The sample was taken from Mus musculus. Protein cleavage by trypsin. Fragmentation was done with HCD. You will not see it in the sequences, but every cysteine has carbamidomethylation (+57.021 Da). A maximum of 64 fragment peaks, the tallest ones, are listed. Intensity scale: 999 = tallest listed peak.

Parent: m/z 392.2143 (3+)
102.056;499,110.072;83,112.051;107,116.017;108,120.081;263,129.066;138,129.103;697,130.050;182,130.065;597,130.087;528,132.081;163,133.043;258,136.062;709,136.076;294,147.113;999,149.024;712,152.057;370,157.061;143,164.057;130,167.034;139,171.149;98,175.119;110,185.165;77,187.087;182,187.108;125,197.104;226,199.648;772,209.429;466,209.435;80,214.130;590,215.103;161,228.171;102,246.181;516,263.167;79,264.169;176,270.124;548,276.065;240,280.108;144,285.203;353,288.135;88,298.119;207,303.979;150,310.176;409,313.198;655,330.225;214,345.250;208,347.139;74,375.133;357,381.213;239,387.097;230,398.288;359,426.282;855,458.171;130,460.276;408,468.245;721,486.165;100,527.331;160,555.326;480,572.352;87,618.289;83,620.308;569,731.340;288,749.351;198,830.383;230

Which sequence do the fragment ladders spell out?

The precursor, m/z 392.2143 with charge state 3+, has neutral mass 1173.621 Da.

y-ion ladder, read starting at the C-terminus, from H2O plus a proton (19.018):
y1 147.113: +128.095 = K
y2 246.181: +99.068 = V
y3 345.250: +99.069 = V
y4 460.276: +115.026 = D
y5 620.308: +160.032 = C(+57.02)
y6 749.351: +129.043 = E
Interval from the last y ion to the full peptide (MH+): 425.28 = an open gap

From a start of one proton (1.007), the b ions read from the N-terminal end:
b2 214.130: +213.123 = a gap that fits G + R, or N + V (order open)
b3 313.198: +99.068 = V
b4 426.282: +113.084 = L/I
b5 555.326: +129.044 = E
b7 830.383: +275.057 = a gap that fits C(+57.02) + D (order open)
The whole peptide (MH+ - H2O) lies 326.23 above the last b ion, matching an open gap

The steps fix [213.123]VLECDVVK, where a mass stands for residues that they leave open. Mass does not tell L from I, so L stands for either.

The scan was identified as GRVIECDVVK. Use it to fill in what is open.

213.123: GR, 213.123 by calculation
Its calculated mass is 1173.618 Da, and the precursor gives 1173.621.

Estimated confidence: secure, 99%
Fragment annotation: 147.11: y1 +K, 246.18: y2 +V, 345.25: y3 +V, 460.28: y4 +D, 620.31: y5 +C, 749.35: y6 +E, 214.13: b2 +GR, 313.20: b3 +V, 426.28: b4 +I, 555.33: b5 +E, 830.38: b7 +CD, 129.10: y1-H2O, 130.09: y1-NH3, 228.17: y2-H2O, 731.34: y6-H2O, 197.10: b2-NH3, 285.20: a3, 398.29: a4, 527.33: a5, 375.13: internal-CDV, 102.06: imm(E), 133.04: imm(C(cam))